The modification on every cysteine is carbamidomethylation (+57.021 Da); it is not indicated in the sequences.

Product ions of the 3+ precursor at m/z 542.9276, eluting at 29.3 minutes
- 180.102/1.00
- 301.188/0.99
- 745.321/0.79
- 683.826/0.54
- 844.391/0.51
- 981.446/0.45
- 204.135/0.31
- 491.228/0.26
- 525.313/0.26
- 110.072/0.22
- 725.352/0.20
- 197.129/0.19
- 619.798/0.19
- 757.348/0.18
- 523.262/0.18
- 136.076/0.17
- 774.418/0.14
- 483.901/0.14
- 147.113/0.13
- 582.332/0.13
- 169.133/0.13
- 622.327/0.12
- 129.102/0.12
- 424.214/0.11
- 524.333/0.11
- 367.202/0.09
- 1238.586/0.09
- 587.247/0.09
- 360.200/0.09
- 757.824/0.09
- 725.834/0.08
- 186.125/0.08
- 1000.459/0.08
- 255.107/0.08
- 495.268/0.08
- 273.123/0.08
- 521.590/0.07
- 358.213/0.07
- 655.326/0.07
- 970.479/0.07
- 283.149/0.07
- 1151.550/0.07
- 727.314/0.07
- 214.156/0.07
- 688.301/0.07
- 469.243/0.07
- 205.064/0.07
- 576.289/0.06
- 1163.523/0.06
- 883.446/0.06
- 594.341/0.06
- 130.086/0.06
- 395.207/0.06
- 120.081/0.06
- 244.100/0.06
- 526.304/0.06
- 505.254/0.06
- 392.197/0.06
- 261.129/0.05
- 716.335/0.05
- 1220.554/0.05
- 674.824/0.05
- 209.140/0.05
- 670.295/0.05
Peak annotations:
y1 147.113
y2 204.135
y3 367.202
y4 424.214
y5 587.247
y6 688.301
y7 745.321
y8 844.391
y9 981.446
y9^2 491.228
y11 1151.550
y11^2 576.289
y12 1238.586
y12^2 619.798
y13^2 655.326
y14^2 683.826
y15^2 757.348
b2 261.129
b8^2 392.197
y1-H2O 129.102
y1-NH3 130.086
y2-H2O 186.125
y6-H2O 670.295
y7-H2O 727.314
y14-H2O^2 674.824
b2-CH4SO 197.129
b6-CH4SO 469.243
int M(+15.99)G 205.064
int GASG 273.123
int SGIH 395.207
imm. H 110.072
imm. Y 136.076
Suggested sequence: LM(+15.99)GASGIHVGTM(+31.99)GYGK (highly likely, 90%)
Modified residues: oxidation on M2 and dioxidation on M12; Formula: C68H111N19O23S2; Precursor mass error: +4.2 ppm; Explained intensity: 53%; Neutral mass: 1625.761 Da; Residues the ladder does not order: G6-I7

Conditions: Sample details: organism: Paraescarpia echinospica with endosymbiont; material: trophosome; setting: deep-sea cold seep. Peptides were produced with trypsin as the protease. Acquisition was done on LTQ Orbitrap.